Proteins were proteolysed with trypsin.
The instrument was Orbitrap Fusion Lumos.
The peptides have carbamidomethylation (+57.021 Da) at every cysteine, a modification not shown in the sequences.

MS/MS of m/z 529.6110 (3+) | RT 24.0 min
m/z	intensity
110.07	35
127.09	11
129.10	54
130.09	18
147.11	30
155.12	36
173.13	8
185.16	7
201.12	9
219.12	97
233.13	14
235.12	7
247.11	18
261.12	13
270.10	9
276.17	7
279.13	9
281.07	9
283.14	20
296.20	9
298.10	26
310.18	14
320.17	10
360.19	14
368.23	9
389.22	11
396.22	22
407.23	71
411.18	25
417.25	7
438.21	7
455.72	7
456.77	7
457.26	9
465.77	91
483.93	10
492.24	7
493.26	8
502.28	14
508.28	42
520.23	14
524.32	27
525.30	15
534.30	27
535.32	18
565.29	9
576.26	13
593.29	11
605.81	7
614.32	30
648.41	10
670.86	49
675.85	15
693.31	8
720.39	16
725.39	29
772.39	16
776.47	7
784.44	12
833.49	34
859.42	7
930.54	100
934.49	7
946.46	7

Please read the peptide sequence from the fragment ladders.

The precursor is at m/z 529.6110, its charge is 3+, and its neutral mass is 1585.811 Da.

The y-ion series, read from the C-terminus, with a start of 19.018 (water plus a proton):
y1 147.11: +128.09 = K
y2 310.18: +163.07 = Y
y3 407.23: +97.05 = P
y4 535.32: +128.09 = K
y5 648.41: +113.09 = L/I
y6 776.47: +128.06 = Q
y7 833.49: +57.02 = G
y8 930.54: +97.05 = P
Step from the last y ion to MH+: 656.28 = unidentified residues

b ladder, starting at 1.007 for a proton, read from the N-terminus:
b2 247.11: +246.10 = a gap that could be M(+15.99) + V
b3 360.19: +113.08 = L/I

Given the precursor mass, the b ion at 360.19 and the y ion at 930.54 break bonds that are 297.10 apart: a gap that could be C(+57.02) + H

These steps get as far as [gap 246.10]L[gap 297.10]PGQLKPYK, leaving the gaps open. Any L could be I.

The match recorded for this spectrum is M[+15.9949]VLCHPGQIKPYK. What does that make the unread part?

246.10 = M[+15.9949]V (calculated 246.104)
297.10 = C[+57.0215]H (calculated 297.090)
Whole peptide: calculated 1585.811 Da, measured 1585.811.

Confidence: 99%
Labelled peaks: {"110.07": "imm H", "129.10": "y(1)-H2O", "130.09": "y(1)-NH3", "147.11": "y(1)", "219.12": "a(2)", "233.13": "internal PY-CO", "235.12": "internal HP", "247.11": "b(2)", "261.12": "internal PY", "270.10": "internal CH-CO", "283.14": "internal PGQ", "296.20": "b(3)-CH4SO", "298.10": "internal CH", "310.18": "y(2)", "360.19": "b(3)", "389.22": "y(3)-H2O", "396.22": "internal PGQI", "407.23": "y(3)", "411.18": "internal LCH", "417.25": "y(7)^2+", "457.26": "y(8)-NH3^2+", "465.77": "y(8)^2+", "508.28": "precursor-CH4SO^3+", "524.32": "internal PGQIK", "534.30": "y(9)^2+", "535.32": "y(4)", "593.29": "b(5)-CH4SO", "605.81": "y(10)-NH3^2+", "614.32": "y(10)^2+", "648.41": "y(5)", "670.86": "y(11)^2+", "720.39": "y(12)^2+", "776.47": "y(6)", "833.49": "y(7)", "930.54": "y(8)"}